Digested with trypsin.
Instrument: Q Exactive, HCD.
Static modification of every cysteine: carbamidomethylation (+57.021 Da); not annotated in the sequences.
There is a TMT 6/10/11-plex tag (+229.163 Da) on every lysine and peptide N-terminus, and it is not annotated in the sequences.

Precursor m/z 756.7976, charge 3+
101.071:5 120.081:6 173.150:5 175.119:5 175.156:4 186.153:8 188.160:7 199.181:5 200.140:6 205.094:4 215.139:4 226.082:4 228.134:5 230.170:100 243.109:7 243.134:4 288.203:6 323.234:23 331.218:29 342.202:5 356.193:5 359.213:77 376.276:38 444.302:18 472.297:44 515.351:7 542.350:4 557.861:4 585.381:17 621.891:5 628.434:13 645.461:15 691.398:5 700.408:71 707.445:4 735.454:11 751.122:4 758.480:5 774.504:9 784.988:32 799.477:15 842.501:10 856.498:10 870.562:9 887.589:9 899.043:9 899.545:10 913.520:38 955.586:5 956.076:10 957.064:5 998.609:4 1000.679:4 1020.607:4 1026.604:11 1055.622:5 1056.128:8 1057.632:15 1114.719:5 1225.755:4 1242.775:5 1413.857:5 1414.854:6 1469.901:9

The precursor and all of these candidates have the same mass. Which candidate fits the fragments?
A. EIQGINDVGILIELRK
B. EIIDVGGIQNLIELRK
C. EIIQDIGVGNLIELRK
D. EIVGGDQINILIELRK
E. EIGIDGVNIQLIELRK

EIIDVGGIQNLIELRK, labeled B. The b and y ions that match come to 11 for A, 25 for B, 15 for C, 11 for D and 12 for E.

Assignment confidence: confident
Ions assigned:
whole tag: 230.170
b1: 359.213
b4: 700.408
b2: 472.297
b7: 913.520
y1: 376.276
y12++: 784.988
a1: 331.218
y3++: 323.234
y5++: 444.302
b3: 585.381
b5: 799.477
y3: 645.461
y3-NH3: 628.434
b8: 1026.604
y11++: 735.454
y14++ isotope: 899.545
b6: 856.498
y13++: 842.501
y11: 1469.901
y5: 887.589
y5-NH3: 870.562
y14++: 899.043
y4: 774.504
y2-NH3: 515.351
internal-QN: 243.109
internal-NL-CO: 200.140
y8: 1242.775
internal-IID: 342.202
internal-IQN: 356.193
y8++: 621.891
immonium Q: 101.071
y7: 1114.719
y15++: 955.586
internal-NL: 228.134
y6: 1000.679
internal-IE-CO: 215.139
parent-NH3+++: 751.122
y8-NH3: 1225.755
a8: 998.609
y7++: 557.861
internal-IE: 243.134